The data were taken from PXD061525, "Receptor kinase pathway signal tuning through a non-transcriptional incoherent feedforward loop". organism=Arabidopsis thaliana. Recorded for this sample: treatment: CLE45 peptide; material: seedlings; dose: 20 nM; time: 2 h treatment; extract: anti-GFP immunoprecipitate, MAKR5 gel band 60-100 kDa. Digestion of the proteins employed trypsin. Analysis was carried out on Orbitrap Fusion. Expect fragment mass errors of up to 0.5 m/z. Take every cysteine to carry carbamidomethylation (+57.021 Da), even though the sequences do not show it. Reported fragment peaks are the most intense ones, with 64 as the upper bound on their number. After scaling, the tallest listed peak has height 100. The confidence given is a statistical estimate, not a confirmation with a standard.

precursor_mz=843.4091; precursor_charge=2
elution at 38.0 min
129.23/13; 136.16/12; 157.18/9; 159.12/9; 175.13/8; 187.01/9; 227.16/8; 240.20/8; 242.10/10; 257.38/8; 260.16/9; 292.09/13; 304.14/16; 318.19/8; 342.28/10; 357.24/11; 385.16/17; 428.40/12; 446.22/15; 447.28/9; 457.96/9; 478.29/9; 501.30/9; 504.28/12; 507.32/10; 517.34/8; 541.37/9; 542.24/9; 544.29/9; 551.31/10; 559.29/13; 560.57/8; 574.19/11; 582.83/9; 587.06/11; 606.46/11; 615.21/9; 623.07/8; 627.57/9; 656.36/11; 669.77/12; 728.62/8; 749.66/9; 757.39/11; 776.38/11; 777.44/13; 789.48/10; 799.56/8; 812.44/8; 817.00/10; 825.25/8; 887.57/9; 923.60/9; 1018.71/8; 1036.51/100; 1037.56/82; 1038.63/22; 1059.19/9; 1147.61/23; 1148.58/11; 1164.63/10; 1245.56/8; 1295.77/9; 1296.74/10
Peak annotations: {"260.16": "y2 +LK", "478.29": "y4 +SM", "606.46": "y5 +Q", "776.38": "y7 +GI", "1036.51": "y9 +PY", "1164.63": "y10 +Q", "582.83": "y10²⁺", "1295.77": "y11 +M", "157.18": "b2 +VG", "304.14": "b3 +M(ox)", "242.10": "y2-H2O", "1147.61": "y10-NH3", "504.28": "b5-H2O", "129.23": "a2 or y1-H2O", "136.16": "imm(Y)", "1037.56": "y9+i", "1148.58": "y10-NH3+i"}
Proposed peptides:
* VGM(ox)SMQPYGIQSMLK | 65%
* VGMSM(ox)QPYGIQSMLK | 35%
Same sequence; the site is what is uncertain.
Taxon: Arabidopsis thaliana
Observed mass: 1684.804 Da